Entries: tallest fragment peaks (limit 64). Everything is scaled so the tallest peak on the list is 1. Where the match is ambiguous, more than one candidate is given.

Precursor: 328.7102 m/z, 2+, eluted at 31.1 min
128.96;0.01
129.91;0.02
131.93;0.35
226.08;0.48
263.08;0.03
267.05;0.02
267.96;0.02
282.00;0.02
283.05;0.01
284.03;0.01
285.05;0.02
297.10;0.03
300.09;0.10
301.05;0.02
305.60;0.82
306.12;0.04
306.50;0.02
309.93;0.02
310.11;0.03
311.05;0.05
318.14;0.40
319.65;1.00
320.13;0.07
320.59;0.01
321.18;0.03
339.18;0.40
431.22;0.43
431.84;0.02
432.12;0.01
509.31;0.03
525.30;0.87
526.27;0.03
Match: KPGGGLK
Confidence: weak, 55%
Other possibilities: GAPGKVK - very weak, 5%
Observed mass: 655.406 Da
Annotated peaks, taking the likeliest candidate:
431.22  y5+
226.08  b2+
300.09  y3-NH3+
319.65  prec-H2O++

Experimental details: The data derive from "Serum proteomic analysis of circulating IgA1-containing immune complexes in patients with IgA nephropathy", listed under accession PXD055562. The analysed material came from Homo sapiens. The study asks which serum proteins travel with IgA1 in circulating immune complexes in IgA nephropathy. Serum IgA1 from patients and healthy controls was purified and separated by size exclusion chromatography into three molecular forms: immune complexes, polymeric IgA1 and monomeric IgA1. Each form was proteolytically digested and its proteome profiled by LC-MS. The proteins had been digested by trypsin. Acquisition details: instrument LTQ Orbitrap Velos, fragmentation CID. Fragments were measured at unit resolution, so match them within 0.5 m/z.